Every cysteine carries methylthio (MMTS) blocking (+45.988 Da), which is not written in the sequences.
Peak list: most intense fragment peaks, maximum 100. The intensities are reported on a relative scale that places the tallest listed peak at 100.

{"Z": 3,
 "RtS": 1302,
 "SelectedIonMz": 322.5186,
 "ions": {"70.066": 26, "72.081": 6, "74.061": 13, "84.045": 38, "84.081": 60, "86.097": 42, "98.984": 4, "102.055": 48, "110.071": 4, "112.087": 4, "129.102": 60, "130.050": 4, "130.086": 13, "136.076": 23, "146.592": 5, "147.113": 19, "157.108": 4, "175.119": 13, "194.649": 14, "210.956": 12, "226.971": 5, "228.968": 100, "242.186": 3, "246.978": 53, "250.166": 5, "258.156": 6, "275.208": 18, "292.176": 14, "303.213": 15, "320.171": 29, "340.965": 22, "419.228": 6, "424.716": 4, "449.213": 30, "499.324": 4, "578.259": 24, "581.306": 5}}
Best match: RYEELKK
Assignment confidence: confident, 98%
Other possibilities: none found
PTMs: none | Formula: C43H72N12O13 | Calculated mass: 964.5342 Da | Matched intensity: 61% | Cleavages seen: 5 of 6 | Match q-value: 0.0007 | Protein match: 6-phosphogluconate dehydrogenase, decarboxylating 1 (GND1, P38720) | Position in protein: 111-117 | Taxon: Saccharomyces cerevisiae | Neutral mass: 964.534 Da | Residues whose order the peaks leave open: R1-Y2
Peak assignments:
- y1(2+), 74.061
- immonium E-18, 84.045
- immonium K-17, 84.081
- immonium L/I, 86.097
- immonium E, 102.055
- immonium R-17, 112.087
- y1-18, 129.102
- y1-17, 130.086
- immonium Y, 136.076
- y1, 147.113
- y3(2+), 194.649
- y4-18(2+), 250.166
- y2, 275.208
- a2, 292.176
- b2, 320.171
- b3, 449.213
- y4-18, 499.324
- b4, 578.259

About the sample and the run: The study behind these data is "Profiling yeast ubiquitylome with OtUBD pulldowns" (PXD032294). The sample originates from Saccharomyces cerevisiae. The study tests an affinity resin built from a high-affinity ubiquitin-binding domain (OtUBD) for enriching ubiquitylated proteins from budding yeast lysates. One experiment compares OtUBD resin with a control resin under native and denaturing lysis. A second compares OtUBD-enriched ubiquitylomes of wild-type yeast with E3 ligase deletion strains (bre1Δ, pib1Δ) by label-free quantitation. Experimental condition: material: whole cell lysate, affinity pulldown eluate; medium: YPD; time: mid-exponential phase. Enzymatic digestion was performed using trypsin. Measurements were performed with Q Exactive as the instrument.